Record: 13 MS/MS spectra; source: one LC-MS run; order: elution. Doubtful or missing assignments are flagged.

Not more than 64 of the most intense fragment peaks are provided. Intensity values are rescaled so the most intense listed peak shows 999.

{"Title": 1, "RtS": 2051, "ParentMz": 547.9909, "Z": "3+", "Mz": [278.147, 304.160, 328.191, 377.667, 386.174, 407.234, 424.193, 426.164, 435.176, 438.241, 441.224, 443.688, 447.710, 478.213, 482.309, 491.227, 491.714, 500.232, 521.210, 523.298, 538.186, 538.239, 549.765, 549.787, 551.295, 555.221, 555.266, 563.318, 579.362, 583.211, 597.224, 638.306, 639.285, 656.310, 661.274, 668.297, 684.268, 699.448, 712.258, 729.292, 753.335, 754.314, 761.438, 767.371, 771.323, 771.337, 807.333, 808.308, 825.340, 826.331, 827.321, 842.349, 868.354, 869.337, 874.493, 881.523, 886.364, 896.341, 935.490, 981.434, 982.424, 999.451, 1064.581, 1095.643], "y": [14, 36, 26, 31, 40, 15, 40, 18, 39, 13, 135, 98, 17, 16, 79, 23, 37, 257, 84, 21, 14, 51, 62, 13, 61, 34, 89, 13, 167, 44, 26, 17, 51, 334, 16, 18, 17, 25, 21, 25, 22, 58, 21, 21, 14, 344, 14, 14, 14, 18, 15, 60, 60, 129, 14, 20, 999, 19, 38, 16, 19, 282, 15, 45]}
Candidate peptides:
1. ARPPEPLSSKPPLPR, probable, 90%
Formula: C74H124N22O20
Precursor neutral mass: 1640.951 Da
Ions assigned: 482.309 -> y4 | 579.362 -> y5 | 881.523 -> y8 | 551.295 -> b5 | 761.438 -> b7 | 935.490 -> b9 | 523.298 -> b10-H2O^2

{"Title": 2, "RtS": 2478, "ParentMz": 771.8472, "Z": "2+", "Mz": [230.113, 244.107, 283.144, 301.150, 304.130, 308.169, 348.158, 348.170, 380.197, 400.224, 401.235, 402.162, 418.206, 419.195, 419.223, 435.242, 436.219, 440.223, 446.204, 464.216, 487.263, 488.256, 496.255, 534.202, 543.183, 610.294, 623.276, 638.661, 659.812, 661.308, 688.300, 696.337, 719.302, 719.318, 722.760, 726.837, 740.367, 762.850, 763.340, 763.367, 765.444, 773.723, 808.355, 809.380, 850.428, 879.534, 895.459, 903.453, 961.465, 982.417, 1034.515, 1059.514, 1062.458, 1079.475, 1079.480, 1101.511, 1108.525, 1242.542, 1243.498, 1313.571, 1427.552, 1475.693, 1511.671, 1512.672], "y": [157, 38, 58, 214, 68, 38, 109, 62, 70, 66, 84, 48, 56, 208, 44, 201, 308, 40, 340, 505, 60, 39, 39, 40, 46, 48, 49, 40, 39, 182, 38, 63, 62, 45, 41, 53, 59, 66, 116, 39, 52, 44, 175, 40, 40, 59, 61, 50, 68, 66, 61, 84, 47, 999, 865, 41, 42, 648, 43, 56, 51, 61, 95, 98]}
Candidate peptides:
1. TGAAYPC(+71.04)FC(+71.04)SPQR, secure, 99%
Formula: C66H99N19O20S2
Precursor neutral mass: 1541.680 Da
Ions assigned: 400.224 -> y3 | 487.263 -> y4 | 661.308 -> y5 | 982.417 -> y7 | 1079.475 -> y8 | 1242.542 -> y9 | 1313.571 -> y10 | 230.113 -> b3 | 301.150 -> b4 | 464.216 -> b5 | 1062.458 -> y8-NH3 | 283.144 -> b4-H2O | 446.204 -> b5-H2O | 436.219 -> a5 | 762.850 -> precursor-H2O^2 | 763.340 -> precursor-NH3^2

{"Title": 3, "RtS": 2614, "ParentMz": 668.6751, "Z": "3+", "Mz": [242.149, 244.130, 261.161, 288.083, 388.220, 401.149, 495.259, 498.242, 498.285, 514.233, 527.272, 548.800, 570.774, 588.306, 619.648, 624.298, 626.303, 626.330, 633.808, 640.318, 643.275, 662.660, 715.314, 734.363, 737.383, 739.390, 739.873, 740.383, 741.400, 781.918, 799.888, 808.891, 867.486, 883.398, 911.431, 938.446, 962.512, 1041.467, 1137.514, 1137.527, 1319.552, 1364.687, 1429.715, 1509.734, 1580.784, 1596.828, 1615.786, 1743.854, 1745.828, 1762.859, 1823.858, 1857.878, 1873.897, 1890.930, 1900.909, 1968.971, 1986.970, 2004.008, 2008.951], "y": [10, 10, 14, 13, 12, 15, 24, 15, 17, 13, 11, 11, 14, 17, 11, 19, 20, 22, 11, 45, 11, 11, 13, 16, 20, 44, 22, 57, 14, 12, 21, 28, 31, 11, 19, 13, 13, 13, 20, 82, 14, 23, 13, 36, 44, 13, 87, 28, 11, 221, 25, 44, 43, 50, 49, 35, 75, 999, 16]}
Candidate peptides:
1. LQFHNVKPEC(+71.04)LEAYNK, secure, 99%
Formula: C90H138N24O26S
Precursor neutral mass: 2003.003 Da
Ions assigned: 261.161 -> y2 | 495.259 -> y4 | 624.298 -> y5 | 737.383 -> y6 | 911.431 -> y7 | 1137.527 -> y9 | 1364.687 -> y11 | 739.873 -> y12^2 | 1615.786 -> y13 | 1762.859 -> y14 | 1890.930 -> y15 | 242.149 -> b2 | 640.318 -> b5 | 739.390 -> b6 | 867.486 -> b7 | 1509.734 -> b12 | 1580.784 -> b13 | 1743.854 -> b14 | 1857.878 -> b15 | 244.130 -> y2-NH3 | 799.888 -> y13-NH3^2 | 1745.828 -> y14-NH3 | 1873.897 -> y15-NH3 | 662.660 -> precursor-H2O^3 | 2004.008 -> precursor | 401.149 -> internal PEC(+71.04) | 498.242 -> internal FHNV | 514.233 -> internal PEC(+71.04)L | 643.275 -> internal PEC(+71.04)LE

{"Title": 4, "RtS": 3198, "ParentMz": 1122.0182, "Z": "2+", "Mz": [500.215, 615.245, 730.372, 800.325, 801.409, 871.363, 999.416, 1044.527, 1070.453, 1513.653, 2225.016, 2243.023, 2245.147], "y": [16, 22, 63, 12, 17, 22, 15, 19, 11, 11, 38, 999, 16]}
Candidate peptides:
1. C(+71.04)PLDDGQAGAAEATAAPTLEDR, probable, 90%
Formula: C91H147N27O37S
Precursor neutral mass: 2242.022 Da
Ions assigned: 730.372 -> y6 | 801.409 -> y7 | 1044.527 -> y10 | 500.215 -> b4 | 615.245 -> b5 | 800.325 -> b7 | 871.363 -> b8 | 999.416 -> b10 | 1070.453 -> b11 | 1513.653 -> b16 | 2243.023 -> precursor

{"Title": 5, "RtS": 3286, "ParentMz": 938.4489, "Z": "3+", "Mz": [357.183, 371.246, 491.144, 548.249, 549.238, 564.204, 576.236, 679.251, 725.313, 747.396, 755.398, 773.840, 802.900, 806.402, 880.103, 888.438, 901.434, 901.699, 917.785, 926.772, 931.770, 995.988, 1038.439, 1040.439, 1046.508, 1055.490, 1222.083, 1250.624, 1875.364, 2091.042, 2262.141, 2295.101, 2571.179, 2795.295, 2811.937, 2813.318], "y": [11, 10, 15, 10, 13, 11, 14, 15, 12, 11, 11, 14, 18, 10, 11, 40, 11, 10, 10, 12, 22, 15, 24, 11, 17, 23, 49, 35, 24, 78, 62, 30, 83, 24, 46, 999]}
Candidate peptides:
1. LEEM(+15.99)GFTDVGPENKPVSVQETYEAK, probable, 90%
Formula: C122H189N29O45S
Precursor neutral mass: 2812.325 Da
Ions assigned: 1250.624 -> y11 | 888.438 -> y16^2 | 2295.101 -> y21 | 2571.179 -> y23 | 576.236 -> b5 | 1038.439 -> b9 | 802.900 -> y14-NH3^2 | 773.840 -> b14-NH3^2 | 2813.318 -> precursor

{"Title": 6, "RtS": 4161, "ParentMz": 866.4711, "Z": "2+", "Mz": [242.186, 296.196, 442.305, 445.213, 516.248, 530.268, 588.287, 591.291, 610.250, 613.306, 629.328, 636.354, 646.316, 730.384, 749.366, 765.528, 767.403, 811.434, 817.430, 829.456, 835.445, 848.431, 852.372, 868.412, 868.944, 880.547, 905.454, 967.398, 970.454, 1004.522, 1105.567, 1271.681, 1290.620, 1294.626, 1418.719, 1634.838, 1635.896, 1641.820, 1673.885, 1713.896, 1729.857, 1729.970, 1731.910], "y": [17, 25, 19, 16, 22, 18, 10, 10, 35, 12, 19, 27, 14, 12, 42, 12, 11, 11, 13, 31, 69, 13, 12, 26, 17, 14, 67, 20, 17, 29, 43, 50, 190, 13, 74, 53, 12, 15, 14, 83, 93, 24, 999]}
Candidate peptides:
1. VTLKPILDEIC(+71.04)DSSK, probable, 90%
Formula: C75H130N18O26S
Precursor neutral mass: 1730.928 Da
Ions assigned: 610.250 -> y5 | 852.372 -> y7 | 967.398 -> y8 | 1290.620 -> y11 | 1418.719 -> y12 | 442.305 -> b4 | 765.528 -> b7 | 880.547 -> b8 | 588.287 -> y10-H2O^2 | 296.196 -> b3-H2O | 1731.910 -> precursor

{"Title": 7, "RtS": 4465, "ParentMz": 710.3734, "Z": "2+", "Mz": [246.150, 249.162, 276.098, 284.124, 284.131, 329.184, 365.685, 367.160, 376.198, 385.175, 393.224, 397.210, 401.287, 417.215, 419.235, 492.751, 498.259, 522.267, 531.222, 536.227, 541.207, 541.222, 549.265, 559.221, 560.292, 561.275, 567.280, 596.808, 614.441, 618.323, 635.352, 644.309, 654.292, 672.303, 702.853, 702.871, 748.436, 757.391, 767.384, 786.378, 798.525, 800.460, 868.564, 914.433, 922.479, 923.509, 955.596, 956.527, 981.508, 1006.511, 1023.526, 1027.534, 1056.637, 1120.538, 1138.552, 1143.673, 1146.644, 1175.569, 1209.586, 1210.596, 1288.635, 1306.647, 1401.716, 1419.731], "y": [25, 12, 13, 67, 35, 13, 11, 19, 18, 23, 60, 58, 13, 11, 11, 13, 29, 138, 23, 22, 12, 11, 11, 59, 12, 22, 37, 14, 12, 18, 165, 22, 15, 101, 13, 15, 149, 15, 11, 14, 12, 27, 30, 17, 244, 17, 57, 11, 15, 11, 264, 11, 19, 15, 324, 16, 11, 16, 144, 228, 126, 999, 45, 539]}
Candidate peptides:
1. LPADTC(+71.04)LLEFAR, secure, 99%
Formula: C63H102N16O19S
Precursor neutral mass: 1418.732 Da
Ions assigned: 393.224 -> y3 | 522.267 -> y4 | 635.352 -> y5 | 748.436 -> y6 | 922.479 -> y7 | 1023.526 -> y8 | 1138.552 -> y9 | 1209.586 -> y10 | 1306.647 -> y11 | 397.210 -> b4 | 498.259 -> b5 | 672.303 -> b6 | 376.198 -> y3-NH3 | 618.323 -> y5-NH3 | 1006.511 -> y8-NH3 | 1120.538 -> y9-H2O | 561.275 -> y9-NH3^2 | 1288.635 -> y11-H2O | 654.292 -> b6-H2O | 767.384 -> b7-H2O | 644.309 -> a6 | 1419.731 -> precursor | 284.124 -> internal PAD | 385.175 -> internal PADT | 559.221 -> internal PADTC(+71.04)

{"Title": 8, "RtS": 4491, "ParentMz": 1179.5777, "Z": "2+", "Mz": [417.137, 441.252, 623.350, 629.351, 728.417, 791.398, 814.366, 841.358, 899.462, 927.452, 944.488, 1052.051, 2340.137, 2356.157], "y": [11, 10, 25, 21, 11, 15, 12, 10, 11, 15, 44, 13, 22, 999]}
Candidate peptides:
1. GAQAIFNELPC(+71.04)EYVEPHELK, uncertain, 60%
Precursor neutral mass: 2357.141 Da
Ions assigned: 623.350 -> y5 | 441.252 -> b5 | 944.488 -> b9 | 814.366 -> b8-NH3 | 927.452 -> b9-NH3

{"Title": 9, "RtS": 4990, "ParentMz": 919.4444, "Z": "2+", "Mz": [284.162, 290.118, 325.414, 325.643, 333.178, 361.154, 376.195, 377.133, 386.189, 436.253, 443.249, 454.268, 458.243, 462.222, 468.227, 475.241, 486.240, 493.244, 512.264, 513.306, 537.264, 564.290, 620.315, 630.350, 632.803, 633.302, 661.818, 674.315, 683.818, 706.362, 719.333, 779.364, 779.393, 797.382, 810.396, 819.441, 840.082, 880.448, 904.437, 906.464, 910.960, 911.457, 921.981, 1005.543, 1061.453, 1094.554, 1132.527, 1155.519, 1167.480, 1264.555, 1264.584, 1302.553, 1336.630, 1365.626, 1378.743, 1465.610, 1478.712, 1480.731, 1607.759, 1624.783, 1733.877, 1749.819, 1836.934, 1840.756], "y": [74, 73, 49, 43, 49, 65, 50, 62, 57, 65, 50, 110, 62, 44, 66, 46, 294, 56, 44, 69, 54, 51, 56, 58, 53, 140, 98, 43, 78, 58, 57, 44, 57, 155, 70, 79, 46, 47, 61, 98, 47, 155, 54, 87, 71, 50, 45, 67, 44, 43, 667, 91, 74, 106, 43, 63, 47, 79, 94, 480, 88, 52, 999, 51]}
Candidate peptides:
1. LC(+71.04)TLDESVSLATMIDR, probable, 85%
Formula: C76H132N20O28S2
Precursor neutral mass: 1836.874 Da
Ions assigned: 706.362 -> y6 | 819.441 -> y7 | 906.464 -> y8 | 1005.543 -> y9 | 1336.630 -> y12 | 910.960 -> precursor-NH3^2

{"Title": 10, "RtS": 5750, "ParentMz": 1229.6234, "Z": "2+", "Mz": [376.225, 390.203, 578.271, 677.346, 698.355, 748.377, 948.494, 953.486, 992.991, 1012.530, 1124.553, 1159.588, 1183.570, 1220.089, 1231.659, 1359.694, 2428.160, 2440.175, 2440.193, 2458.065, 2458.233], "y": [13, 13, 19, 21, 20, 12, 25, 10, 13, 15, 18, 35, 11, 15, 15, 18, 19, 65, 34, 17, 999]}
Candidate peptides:
1. LVYVFSQDFTVFGGSLSGAHAQK, uncertain, 60%
Precursor neutral mass: 2457.232 Da
Ions assigned: 698.355 -> y7 | 1012.530 -> y11 | 1159.588 -> y12 | 1359.694 -> y14 | 376.225 -> b3 | 1183.570 -> b10-NH3 | 2458.233 -> precursor

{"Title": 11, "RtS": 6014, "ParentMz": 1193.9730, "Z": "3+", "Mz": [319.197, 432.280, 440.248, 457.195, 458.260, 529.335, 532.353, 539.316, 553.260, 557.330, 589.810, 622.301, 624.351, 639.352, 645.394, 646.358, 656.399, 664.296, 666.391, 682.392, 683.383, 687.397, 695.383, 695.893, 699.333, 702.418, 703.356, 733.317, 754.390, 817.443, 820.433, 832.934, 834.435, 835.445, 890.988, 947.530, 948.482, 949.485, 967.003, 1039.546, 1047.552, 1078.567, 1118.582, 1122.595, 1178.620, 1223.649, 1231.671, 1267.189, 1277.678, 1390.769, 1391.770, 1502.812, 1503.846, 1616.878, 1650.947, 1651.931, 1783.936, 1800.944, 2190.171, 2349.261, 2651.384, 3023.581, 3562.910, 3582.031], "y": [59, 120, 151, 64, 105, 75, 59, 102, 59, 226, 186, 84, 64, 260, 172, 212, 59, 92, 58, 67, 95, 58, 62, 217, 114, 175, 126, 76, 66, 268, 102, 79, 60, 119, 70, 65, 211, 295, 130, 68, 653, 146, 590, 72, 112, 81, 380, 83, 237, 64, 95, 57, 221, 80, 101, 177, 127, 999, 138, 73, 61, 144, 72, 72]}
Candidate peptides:
1. GITSVVPSHQATVLLFEPSNGTLLAVMDGNVITAK, secure, 99%
Formula: C159H263N41O50S
Precursor neutral mass: 3578.897 Da
Ions assigned: 319.197 -> y3 | 432.280 -> y4 | 645.394 -> y6 | 702.418 -> y7 | 817.443 -> y8 | 948.482 -> y9 | 1047.552 -> y10 | 1118.582 -> y11 | 1231.671 -> y12 | 1502.812 -> y15 | 1616.878 -> y16 | 1800.944 -> y18 | 2190.171 -> y21 | 3023.581 -> y29 | 458.260 -> b5 | 557.330 -> b6 | 1178.620 -> b12 | 589.810 -> b12^2 | 1277.678 -> b13 | 639.352 -> b13^2 | 1390.769 -> b14 | 695.893 -> b14^2 | 1503.846 -> b15 | 1650.947 -> b16 | 1039.546 -> b20^2 | 2349.261 -> b23 | 1267.189 -> b25^2 | 1783.936 -> y18-NH3 | 440.248 -> b5-H2O | 539.316 -> b6-H2O | 529.335 -> a6 | 1391.770 -> b14+i

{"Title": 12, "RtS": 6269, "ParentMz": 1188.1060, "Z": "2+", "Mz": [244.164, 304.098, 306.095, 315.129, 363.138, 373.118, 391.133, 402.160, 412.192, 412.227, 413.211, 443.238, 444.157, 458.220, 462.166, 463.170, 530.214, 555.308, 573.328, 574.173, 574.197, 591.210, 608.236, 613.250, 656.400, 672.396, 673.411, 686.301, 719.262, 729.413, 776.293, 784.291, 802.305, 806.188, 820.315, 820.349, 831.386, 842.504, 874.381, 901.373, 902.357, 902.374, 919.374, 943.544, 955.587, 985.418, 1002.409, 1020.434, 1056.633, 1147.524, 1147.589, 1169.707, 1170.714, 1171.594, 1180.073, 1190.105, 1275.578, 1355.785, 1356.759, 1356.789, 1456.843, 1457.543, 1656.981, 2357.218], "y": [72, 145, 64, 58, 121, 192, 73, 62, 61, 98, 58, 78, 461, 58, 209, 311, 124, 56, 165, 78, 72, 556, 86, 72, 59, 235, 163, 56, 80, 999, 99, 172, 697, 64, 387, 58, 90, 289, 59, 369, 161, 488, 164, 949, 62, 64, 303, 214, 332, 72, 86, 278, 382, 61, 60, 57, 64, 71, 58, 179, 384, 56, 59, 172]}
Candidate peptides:
1. (+42.01)-M(+15.99)NSAEQTVTWLITLGVLESPK, secure, 99%
Formula: C105H171N25O35S
Precursor neutral mass: 2374.197 Da
Ions assigned: 244.164 -> y2 | 573.328 -> y5 | 672.396 -> y6 | 729.413 -> y7 | 842.504 -> y8 | 943.544 -> y9 | 1056.633 -> y10 | 1169.707 -> y11 | 1355.785 -> y12 | 1456.843 -> y13 | 1656.981 -> y15 | 304.098 -> b2 | 391.133 -> b3 | 462.166 -> b4 | 591.210 -> b5 | 719.262 -> b6 | 820.315 -> b7 | 919.374 -> b8 | 1020.434 -> b9 | 555.308 -> y5-H2O | 373.118 -> b3-H2O | 444.157 -> b4-H2O | 574.173 -> b5-NH3 | 802.305 -> b7-H2O | 901.373 -> b8-H2O | 902.357 -> b8-NH3 | 1002.409 -> b9-H2O | 363.138 -> a3 | 402.160 -> internal NSAE | 1170.714 -> y11+i

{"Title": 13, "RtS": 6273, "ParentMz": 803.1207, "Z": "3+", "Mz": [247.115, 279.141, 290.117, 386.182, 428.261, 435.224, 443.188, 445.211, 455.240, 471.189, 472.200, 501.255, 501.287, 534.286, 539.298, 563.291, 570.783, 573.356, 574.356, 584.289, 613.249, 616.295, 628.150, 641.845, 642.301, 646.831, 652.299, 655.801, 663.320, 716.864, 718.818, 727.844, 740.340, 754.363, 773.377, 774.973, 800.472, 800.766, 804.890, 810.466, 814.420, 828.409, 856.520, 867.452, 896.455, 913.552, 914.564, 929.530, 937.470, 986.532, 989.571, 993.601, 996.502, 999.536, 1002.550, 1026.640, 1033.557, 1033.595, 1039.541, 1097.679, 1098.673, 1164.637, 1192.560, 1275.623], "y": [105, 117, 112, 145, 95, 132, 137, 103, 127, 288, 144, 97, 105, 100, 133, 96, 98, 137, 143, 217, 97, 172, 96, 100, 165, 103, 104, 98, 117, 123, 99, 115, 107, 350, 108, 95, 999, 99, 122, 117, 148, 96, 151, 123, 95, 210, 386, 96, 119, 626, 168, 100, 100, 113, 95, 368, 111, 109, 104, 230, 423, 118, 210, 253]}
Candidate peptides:
1. VENPNSLLEQSVALLNLWVIR, probable, 90%
Formula: C109H179N29O32
Precursor neutral mass: 2406.340 Da
Ions assigned: 573.356 -> y4 | 800.472 -> y6 | 913.552 -> y7 | 1026.640 -> y8 | 1097.679 -> y9 | 754.363 -> b7 | 867.452 -> b8 | 996.502 -> b9

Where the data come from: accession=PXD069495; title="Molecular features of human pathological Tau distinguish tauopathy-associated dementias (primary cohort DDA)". The sample was taken from Homo sapiens. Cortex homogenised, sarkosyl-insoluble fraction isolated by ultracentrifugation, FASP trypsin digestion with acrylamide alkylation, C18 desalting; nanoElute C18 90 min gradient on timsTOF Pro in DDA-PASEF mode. The sample: material: cerebral cortex; clinical group: chronic traumatic encephalopathy; extract: sarkosyl-insoluble fraction. Proteolysis was carried out with trypsin. These spectra were measured on timsTOF Pro.